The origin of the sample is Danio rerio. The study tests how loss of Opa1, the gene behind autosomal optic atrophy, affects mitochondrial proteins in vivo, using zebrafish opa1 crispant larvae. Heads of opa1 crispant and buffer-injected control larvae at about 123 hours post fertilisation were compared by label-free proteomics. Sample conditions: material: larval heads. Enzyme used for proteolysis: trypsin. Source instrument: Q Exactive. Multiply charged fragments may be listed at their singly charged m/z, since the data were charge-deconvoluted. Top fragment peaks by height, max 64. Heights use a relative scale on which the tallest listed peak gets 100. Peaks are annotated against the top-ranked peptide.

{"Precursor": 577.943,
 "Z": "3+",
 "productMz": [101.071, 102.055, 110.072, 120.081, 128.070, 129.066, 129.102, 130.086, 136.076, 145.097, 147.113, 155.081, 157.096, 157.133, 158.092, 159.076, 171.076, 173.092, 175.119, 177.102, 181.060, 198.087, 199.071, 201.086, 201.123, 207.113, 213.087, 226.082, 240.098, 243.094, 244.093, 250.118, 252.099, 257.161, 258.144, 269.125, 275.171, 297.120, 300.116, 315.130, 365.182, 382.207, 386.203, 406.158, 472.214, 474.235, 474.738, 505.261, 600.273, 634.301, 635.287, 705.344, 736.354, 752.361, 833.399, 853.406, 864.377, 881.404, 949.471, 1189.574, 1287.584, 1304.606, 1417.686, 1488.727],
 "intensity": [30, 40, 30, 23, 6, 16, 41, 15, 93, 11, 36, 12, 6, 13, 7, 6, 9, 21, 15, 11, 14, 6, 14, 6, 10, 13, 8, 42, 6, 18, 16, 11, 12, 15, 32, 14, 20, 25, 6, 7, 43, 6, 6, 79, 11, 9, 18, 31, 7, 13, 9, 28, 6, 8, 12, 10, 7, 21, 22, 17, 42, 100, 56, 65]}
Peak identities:
101.07: imm Q
102.06: a1
129.10: y1-H2O
130.09: y1-NH3
147.11: y1
173.09: int(AE-CO)
201.09: int(AE)
226.08: b2-H2O
244.09: b2
257.16: y2-H2O
258.14: y2-NH3
275.17: y2
297.12: b3-H2O
315.13: b3
386.20: y3-H2O
472.21: int(DRAE)
505.26: y4
634.30: y5
705.34: y6
736.35: y13-NH3++
752.36: b7-H2O
833.40: y7
881.40: b8-H2O
1189.57: y10
1287.58: y11-NH3
1304.61: y11
1417.69: y12
1488.73: y13
Sequence: ENAIDRAEQAETEQK [confident, 99%]
Modifications: none
Explained intensity: 56%
Bond coverage: 10 of 14
Source protein: Tropomyosin alpha-1 chain (tpm4a, Q5U3J6)
Residues: 16-30